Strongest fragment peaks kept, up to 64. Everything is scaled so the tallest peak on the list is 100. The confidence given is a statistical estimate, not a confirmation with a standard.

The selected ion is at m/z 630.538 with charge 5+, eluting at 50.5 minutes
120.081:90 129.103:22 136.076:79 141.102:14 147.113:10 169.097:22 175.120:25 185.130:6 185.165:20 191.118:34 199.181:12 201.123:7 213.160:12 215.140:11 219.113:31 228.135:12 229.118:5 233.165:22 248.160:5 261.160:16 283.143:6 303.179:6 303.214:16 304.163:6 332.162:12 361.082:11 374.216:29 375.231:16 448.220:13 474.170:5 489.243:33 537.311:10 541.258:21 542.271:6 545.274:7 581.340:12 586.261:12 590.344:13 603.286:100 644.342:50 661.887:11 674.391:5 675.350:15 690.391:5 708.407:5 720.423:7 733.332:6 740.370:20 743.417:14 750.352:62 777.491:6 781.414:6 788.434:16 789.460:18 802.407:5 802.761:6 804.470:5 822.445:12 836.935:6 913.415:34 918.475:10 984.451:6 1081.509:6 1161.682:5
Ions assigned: 175.12 (y1+), 303.18 (y2+), 374.22 (y3+), 489.24 (y4+), 603.29 (y5+), 750.35 (y6+), 913.42 (y7+), 984.45 (y8+), 1081.51 (y9+), 541.26 (y9++), 586.26 (y5-NH3+), 733.33 (y6-NH3+), 141.10 (PA-CO internal), 169.10 (PA internal), 201.12 (VT internal), 332.16 (PAY internal), 120.08 (immonium F), 136.08 (immonium Y)
Top hit: [Acetyl]-KETAEAYLGKKVTHAVVTVPAYFNDAQR (probable)
Chemical formula: C142H222N38O43
Intensity explained: 50%
Bond coverage: 9 of 27
From protein: Endoplasmic reticulum chaperone BiP (HSPA5, P11021)
Location: 154-181

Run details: Material from Homo sapiens was analysed. The technique used to fragment the peptides was HCD.